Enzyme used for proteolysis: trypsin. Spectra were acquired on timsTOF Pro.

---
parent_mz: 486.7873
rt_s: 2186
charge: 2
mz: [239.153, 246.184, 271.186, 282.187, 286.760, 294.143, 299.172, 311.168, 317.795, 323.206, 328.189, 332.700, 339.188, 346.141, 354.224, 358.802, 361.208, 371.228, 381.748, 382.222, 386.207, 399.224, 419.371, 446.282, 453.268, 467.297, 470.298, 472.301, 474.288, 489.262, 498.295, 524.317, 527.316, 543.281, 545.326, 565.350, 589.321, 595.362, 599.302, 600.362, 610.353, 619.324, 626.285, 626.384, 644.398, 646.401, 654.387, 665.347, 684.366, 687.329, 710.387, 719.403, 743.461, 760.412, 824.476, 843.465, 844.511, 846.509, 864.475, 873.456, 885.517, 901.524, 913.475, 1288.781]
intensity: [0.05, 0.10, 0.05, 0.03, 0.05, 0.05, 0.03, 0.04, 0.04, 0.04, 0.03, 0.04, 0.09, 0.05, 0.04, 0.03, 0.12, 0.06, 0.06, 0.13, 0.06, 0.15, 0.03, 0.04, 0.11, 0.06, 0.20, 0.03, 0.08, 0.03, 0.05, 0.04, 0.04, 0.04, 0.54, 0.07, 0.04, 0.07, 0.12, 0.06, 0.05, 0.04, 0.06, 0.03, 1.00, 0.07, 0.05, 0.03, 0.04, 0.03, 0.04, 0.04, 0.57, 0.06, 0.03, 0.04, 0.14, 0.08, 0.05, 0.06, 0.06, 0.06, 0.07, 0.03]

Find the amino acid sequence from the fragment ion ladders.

Neutral mass 971.560 Da (precursor m/z 486.7873, 2+).

With water plus a proton (19.018) as the starting point, the y ladder from the C-terminus reads:
y2 246.184: +227.166 = a mass that would fit K + V
y3 361.208: +115.024 = D
y4 474.288: +113.080 = L/I
y5 545.326: +71.038 = A
y6 644.398: +99.072 = V
y7 743.461: +99.063 = V
y8 844.511: +101.050 = T
y9 901.524: +57.013 = G
Difference between MH+ and the last y ion: 71.04 = A

Reading, N- to C-terminus: AGTVVALD[227.166] (unresolved stretches are given as masses). Mass does not tell L from I, so L stands for either.

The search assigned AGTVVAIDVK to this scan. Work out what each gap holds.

- VK: calculated 227.163, observed 227.166
Whole peptide: calculated 971.565 Da, measured 971.560.

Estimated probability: 0.99
Interpreted peaks:
  246.184 y2
  361.208 y3
  474.288 y4
  545.326 y5
  644.398 y6
  743.461 y7
  844.511 y8
  901.524 y9
  527.316 y5-H2O
  626.384 y6-H2O
  311.168 b4-H2O
  371.228 internal-TVVA
  399.224 internal-VAID